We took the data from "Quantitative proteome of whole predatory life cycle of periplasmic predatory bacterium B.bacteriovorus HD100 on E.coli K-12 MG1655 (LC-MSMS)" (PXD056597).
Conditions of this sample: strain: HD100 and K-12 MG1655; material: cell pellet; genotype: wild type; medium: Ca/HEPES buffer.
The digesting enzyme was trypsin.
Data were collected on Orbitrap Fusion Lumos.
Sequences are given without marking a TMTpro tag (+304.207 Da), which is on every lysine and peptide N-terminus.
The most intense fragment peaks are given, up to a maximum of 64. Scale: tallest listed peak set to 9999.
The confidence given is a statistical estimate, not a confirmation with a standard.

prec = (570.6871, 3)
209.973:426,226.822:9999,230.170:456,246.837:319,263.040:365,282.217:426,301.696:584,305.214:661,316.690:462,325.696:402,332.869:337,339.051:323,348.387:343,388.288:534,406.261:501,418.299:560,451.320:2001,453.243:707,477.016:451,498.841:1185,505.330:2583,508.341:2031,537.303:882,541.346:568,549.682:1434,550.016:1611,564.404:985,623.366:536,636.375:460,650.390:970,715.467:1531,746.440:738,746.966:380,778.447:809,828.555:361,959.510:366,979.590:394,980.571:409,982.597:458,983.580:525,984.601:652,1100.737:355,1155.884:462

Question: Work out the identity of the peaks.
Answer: 305.214 (tag ion), 406.261 (b_1), 451.320 (y_1), 505.330 (b_2), 508.341 (y_2), 715.467 (b_4), 828.555 (b_5)

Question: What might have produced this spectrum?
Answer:
  TVPIIM[Oxidation]INGK, confident, 99%

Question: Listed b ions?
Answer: b1, b2, b4 and b5.